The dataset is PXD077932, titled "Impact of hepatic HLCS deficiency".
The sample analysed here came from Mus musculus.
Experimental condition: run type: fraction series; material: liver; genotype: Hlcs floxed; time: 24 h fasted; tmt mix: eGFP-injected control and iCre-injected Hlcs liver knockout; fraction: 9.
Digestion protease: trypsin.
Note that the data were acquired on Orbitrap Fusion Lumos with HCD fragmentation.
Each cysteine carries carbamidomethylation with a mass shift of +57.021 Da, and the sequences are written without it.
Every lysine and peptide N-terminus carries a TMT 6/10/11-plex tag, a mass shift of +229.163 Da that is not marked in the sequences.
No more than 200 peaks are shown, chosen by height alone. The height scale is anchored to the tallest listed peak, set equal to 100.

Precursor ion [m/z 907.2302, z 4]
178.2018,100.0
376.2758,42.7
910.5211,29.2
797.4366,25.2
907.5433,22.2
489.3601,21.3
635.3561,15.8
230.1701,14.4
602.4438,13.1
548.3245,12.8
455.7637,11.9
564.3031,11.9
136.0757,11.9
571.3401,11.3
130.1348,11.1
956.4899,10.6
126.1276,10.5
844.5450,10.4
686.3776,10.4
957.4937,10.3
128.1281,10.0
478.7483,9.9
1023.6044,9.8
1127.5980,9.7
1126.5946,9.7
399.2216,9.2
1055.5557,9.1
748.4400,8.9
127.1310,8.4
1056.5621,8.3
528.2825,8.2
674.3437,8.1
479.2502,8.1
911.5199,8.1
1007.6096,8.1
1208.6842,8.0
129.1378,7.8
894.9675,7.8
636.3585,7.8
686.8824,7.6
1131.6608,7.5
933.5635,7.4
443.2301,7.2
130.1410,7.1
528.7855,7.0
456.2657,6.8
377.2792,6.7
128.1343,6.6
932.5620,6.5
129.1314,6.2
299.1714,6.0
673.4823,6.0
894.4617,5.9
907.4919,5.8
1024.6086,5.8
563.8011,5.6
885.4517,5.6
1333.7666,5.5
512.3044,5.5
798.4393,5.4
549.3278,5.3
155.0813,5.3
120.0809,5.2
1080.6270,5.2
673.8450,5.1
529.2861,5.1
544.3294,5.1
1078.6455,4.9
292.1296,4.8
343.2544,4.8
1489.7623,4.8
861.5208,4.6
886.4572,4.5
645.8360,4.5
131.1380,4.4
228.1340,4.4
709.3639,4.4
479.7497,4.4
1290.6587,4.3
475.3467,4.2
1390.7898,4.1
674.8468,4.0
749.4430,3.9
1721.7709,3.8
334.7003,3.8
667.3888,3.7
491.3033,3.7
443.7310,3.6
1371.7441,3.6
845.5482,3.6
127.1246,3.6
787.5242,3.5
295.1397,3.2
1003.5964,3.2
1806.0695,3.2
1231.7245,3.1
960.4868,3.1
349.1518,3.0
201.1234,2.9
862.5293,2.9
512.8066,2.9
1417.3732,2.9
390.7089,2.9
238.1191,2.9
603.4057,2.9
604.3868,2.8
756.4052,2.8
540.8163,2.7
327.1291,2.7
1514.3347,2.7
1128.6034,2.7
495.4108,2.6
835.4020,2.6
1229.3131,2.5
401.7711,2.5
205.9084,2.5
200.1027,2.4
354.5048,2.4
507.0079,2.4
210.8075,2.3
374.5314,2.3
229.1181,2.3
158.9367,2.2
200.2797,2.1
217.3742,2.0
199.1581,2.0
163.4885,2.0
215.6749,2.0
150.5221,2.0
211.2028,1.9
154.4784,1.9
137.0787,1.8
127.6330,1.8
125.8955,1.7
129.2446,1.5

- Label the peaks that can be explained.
  376.2758 y1 | 489.3601 y2 | 602.4438 y3 | 673.4823 y4 | 787.5242 y5 | 844.5450 y6 | 1007.6096 y7 | 1078.6455 y8 | 1333.7666 y11 | 667.3888 y11^2+ | 1390.7898 y12 | 343.2544 b1 | 571.3401 b3 | 797.4366 b5 | 910.5211 b6 | 1023.6044 b7 | 1080.6270 b8 | 1208.6842 b9 | 1371.7441 b10 | 292.1296 int. AYG | 299.1714 int. LGQ | 349.1518 int. GQY | 120.0809 immonium F | 136.0757 immonium Y | 230.1701 intact tag | 126.1276 reporter ion | 127.1246 reporter ion | 127.1310 reporter ion | 128.1281 reporter ion | 128.1343 reporter ion | 129.1314 reporter ion | 129.1378 reporter ion | 130.1348 reporter ion | 130.1410 reporter ion | 131.1380 reporter ion | 137.0787 immonium Y iso1 | 377.2792 y1 iso1 | 798.4393 b5 iso1 | 845.5482 y6 iso1 | 911.5199 b6 iso1 | 1024.6086 b7 iso1

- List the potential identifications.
  INNPELLGQYMIDAGTEFGPGTAYGNALIK (prob. 99%)

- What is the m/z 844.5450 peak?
  The ion observed at m/z 844.5450 is y6. It represents the last 6 residues (GNALIK), charge 1+.

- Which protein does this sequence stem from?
  Endophilin-B1 (Sh3glb1, Q9JK48), residues 91 to 120.